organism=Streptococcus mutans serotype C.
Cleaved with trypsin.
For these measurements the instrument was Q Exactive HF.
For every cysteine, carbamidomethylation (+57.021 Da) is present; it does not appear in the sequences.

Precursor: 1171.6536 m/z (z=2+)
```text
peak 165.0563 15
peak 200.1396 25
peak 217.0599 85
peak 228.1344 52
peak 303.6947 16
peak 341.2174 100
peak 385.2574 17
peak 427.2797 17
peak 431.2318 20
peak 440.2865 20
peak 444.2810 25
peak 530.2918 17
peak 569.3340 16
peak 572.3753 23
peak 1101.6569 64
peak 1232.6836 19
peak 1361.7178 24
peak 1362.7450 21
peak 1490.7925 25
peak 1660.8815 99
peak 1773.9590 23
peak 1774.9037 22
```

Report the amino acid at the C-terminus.
K, that is, lysine.

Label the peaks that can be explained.
* 341.22 = b3
* 1660.88 = y15
* 1101.66 = y10
* 228.13 = b2
* 200.14 = a2
* 1490.79 = y13
* 444.28 = y4
* 1773.96 = y16
* 572.38 = y5
* 440.29 = b4
* 1232.68 = y11
* 569.33 = b5

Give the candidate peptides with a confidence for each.
NLLVELGLEEMPAYVVKPSIK (99%)

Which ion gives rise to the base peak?
Ion b3 is the peak at m/z 341.2174: the first 3 residues (NLL), charge 1+.

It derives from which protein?
Glycine--tRNA ligase beta subunit (glyS, Q8CWY5), residues 4 to 24.

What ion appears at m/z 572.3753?
The peak at m/z 572.3753 is the ion y5, which here means the last 5 residues (KPSIK), charge 1+.